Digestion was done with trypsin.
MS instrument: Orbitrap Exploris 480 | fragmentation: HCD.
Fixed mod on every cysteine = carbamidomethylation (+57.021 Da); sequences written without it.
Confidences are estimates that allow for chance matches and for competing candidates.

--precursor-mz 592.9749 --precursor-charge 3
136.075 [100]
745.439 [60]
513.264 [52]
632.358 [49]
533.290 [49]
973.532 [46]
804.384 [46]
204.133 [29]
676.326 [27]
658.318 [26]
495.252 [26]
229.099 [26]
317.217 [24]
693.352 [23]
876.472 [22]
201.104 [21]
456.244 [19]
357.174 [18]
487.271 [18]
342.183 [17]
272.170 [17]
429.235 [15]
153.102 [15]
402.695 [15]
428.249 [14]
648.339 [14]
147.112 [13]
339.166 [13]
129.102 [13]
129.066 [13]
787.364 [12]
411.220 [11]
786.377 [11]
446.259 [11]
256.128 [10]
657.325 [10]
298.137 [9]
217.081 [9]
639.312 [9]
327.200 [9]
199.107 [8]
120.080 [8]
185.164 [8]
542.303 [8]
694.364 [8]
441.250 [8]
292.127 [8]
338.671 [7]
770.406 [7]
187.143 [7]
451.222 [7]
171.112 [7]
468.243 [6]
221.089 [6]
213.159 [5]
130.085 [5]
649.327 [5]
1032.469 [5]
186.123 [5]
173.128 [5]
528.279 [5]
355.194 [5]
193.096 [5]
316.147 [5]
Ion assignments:
y1: 147.112
y2: 204.133
y3: 317.217
y4: 446.259
y5: 533.290
y6: 632.358
y7: 745.439
y9: 973.532
y9++: 487.271
b2: 199.107
b4: 357.174
b5: 456.244
b6: 513.264
b7: 676.326
b8: 804.384
b10: 1032.469
y1-H2O: 129.102
y1-NH3: 130.085
y2-H2O: 186.123
y4-H2O: 428.249
y4-NH3: 429.235
b4-H2O: 339.166
b6-H2O: 495.252
b7-H2O: 658.318
b8-H2O: 786.377
b8-NH3: 787.364
a2: 171.112
int LV-CO: 185.164
int GY-CO: 193.096
int PM-CO: 201.104
int LV: 213.159
int SE: 217.081
int GY: 221.089
int PM: 229.099
int PSA: 256.128
int YQ: 292.127
int VSE-H2O: 298.137
int VSE: 316.147
int PML: 342.183
int PSAV: 355.194
int PMLV: 441.250
int PMLVS: 528.279
int PMLVSE: 657.325
imm Y: 136.075
Rank 1: TPSAVGYQPMLVSEIGK
How sure: 98%
Mods: none
Molecular formula: C79H129N19O25S
Calculated mass: 1775.9128 Da
Bonds covered: 13 of 16
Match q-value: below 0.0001
Measured neutral mass: 1775.903 Da
Order not fixed by the main ion series: T1-P2, S3-A4, P9-M10